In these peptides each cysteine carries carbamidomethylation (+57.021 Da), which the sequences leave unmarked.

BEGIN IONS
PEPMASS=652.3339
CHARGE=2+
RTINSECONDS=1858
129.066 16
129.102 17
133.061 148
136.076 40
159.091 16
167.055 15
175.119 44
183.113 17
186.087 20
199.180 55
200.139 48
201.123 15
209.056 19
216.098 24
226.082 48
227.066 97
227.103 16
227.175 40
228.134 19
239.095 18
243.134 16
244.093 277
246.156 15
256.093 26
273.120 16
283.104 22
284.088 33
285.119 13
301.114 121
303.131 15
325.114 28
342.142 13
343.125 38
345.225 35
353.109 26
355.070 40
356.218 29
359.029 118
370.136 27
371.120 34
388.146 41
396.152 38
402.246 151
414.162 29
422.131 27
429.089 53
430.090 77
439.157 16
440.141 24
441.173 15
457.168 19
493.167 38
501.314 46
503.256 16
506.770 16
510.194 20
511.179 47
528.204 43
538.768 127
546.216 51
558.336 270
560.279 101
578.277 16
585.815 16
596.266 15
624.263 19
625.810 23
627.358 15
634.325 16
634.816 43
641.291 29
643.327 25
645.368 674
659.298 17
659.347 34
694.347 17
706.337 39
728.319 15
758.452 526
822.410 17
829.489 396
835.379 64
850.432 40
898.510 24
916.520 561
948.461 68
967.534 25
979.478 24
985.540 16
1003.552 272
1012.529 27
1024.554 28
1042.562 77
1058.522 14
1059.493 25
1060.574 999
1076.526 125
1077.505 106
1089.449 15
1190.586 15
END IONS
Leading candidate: DQGSSALSGVGGIR - 0.99
Mods: none | Precursor mass error: +0.3 ppm | Intensity explained: 69% | Backbone bonds with an ion: 11 of 13 | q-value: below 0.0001 | Neutral mass: 1302.653 Da
Interpreted peaks: 1060.574: y(12); 645.368: y(7); 916.520: y(10); 758.452: y(8); 829.489: y(9); 244.093: b(2); 1003.552: y(11); 558.336: y(6); 402.246: y(4); 301.114: b(3); 227.066: b(2)-NH3; 1042.562: y(12)-H2O; 546.216: b(6); 226.082: b(2)-H2O; 501.314: y(5); 175.119: y(1); 528.204: b(6)-H2O; 388.146: b(4); 345.225: y(3); 371.120: b(4)-NH3; 284.088: b(3)-NH3; 641.291: b(7)-H2O; 370.136: b(4)-H2O; 643.327: precursor-H2O^2; 898.510: y(10)-H2O; 216.098: a(2); 283.104: b(3)-H2O; 186.087: int QG; 228.134: int GGI; 457.168: b(5)-H2O; 659.298: b(7); 183.113: int LS-H2O; 585.815: y(13)-H2O^2; 985.540: y(11)-H2O; 273.120: a(3); 627.358: y(7)-H2O; 303.131: int GSSA; 201.123: int LS; 728.319: b(8)-H2O

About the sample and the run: Source species: Homo sapiens. Experimental condition: strain: JVM2; material: nuclear protein extract; genotype: BioID2 only (control); treatment: doxycycline 0.1 ug/mL and biotin 50 uM; time: 24 h; extract: streptavidin pull-down of biotinylated proteins. The protein sample was treated with trypsin for digestion. Precursors were fragmented using HCD; instrument: Orbitrap Fusion Lumos.